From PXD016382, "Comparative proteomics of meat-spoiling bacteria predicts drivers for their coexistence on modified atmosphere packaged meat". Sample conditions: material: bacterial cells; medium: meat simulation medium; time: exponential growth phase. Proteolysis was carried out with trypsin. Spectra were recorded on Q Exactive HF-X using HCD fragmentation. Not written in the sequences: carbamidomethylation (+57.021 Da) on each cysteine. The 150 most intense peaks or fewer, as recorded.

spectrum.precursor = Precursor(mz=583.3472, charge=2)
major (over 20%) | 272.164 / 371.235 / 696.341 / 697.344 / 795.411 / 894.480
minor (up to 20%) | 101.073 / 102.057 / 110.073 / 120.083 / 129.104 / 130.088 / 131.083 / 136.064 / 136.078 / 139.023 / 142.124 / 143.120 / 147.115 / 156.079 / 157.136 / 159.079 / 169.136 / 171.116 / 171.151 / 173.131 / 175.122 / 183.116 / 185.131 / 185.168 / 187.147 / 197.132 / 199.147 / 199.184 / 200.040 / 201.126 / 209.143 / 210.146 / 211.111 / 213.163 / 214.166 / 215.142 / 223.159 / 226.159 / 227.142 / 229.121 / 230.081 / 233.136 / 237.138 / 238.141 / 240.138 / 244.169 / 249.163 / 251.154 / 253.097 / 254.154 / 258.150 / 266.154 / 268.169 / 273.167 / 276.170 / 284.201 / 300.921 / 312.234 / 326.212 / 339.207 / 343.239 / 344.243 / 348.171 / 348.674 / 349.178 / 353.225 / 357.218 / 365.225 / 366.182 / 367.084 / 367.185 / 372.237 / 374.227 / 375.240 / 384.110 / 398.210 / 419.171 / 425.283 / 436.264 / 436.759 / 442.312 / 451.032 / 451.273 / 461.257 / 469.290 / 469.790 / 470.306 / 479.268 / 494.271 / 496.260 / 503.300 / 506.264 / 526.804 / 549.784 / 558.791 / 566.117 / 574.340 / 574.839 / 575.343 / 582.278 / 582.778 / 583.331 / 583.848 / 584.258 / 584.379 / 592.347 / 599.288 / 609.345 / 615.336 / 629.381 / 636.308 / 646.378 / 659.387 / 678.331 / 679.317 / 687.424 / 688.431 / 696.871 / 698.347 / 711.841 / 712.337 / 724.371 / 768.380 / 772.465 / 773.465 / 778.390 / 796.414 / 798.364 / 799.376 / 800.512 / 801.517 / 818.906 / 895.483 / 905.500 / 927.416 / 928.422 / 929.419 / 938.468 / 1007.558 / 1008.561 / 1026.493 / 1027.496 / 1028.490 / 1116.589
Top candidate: LDHLLAQSLR
Confidence in the match: confident, 99%
Lower-ranked matches: none
Modifications: none | Chemical formula: C51H88N16O15 | Matched intensity: 17% | Backbone bonds with an ion: 8 of 9 | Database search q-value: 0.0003
Peaks accounted for: imm. Q at 101.073; imm. H at 110.073; y1 at 175.122; a2 at 201.126; b2-H2O at 211.111; b2 at 229.121; b3-H2O at 348.171; b3 at 366.182; b3 13C at 367.185; y3 at 375.240; a4 at 451.273; b4-H2O at 461.257; y8^2 at 469.290; y8^2 13C at 469.790; b4 at 479.268; y4 at 503.300; y9^2 at 526.804; y5 at 574.340; y5 13C at 575.343; b5 at 592.347; y6 at 687.424; y6 13C at 688.431; y7 at 800.512; y7 13C at 801.517
Probably mixed in: SAIVVPSYSSR, 2+, precursor 583.32. Ions: b2 at 159.079; b3 at 272.164; b4 at 371.235; b5 at 470.306; y5 at 599.288; y6 at 696.341; y7 at 795.411; y8 at 894.480